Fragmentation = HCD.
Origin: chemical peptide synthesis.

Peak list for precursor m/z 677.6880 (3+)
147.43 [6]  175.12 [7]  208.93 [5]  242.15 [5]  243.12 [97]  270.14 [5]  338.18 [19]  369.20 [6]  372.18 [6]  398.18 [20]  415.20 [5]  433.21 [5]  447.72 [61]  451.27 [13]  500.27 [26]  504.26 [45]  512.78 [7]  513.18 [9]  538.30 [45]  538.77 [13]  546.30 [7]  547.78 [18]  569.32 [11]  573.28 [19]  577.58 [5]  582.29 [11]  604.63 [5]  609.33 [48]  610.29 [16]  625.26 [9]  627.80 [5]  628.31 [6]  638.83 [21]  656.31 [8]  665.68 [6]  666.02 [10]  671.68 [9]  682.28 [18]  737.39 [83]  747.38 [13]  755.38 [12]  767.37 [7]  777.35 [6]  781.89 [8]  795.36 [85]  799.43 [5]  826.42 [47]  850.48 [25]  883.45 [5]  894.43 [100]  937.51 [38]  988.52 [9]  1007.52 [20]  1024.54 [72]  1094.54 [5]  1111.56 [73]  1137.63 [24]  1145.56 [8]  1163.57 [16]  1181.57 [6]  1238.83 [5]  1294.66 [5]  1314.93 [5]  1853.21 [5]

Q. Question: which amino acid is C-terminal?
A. The residue is arginine (R).

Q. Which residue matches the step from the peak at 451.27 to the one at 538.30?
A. The gap is 87.03, which matches serine (S), residue mass 87.03.

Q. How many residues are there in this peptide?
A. It has 19 residues.

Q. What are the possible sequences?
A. SHADDVGLVLSSLQASIYR (almost certain)

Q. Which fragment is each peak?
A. 894.43: b9, 795.36: b8, 737.39: y6, 1024.54: y9, 447.72: b9²⁺, 609.33: y5, 538.30: y4, 504.26: b10²⁺, 937.51: y8, 850.48: y7, 1137.63: y10, 638.83: b13-H2O²⁺, 398.18: b8²⁺, 1007.52: b10, 338.18: y2, 547.78: b11²⁺, 682.28: b7, 1163.57: b12-H2O, 451.27: y3, 747.38: b15²⁺, 538.77: b11-H2O²⁺, 582.29: b12-H2O²⁺, 569.32: y10²⁺, 671.68: precursor-H2O³⁺, 625.26: b6, 781.89: b16-H2O²⁺, 512.78: y9²⁺, 175.12: y1, 767.37: a8, 1181.57: b12, 777.35: b8-H2O, 369.20: y6²⁺, 242.15: int(LQ), 1294.66: b13, 1094.54: b11

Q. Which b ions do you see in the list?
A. b6, b7, b8, b9, b10, b11, b12, b13 and b15.

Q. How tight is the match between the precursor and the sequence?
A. By calculation the m/z is 677.6884, which means an error of -0.5 ppm.

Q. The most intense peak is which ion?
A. Assignment for m/z 894.43: b9, i.e. the first 9 residues (SHADDVGLV), charge 1+.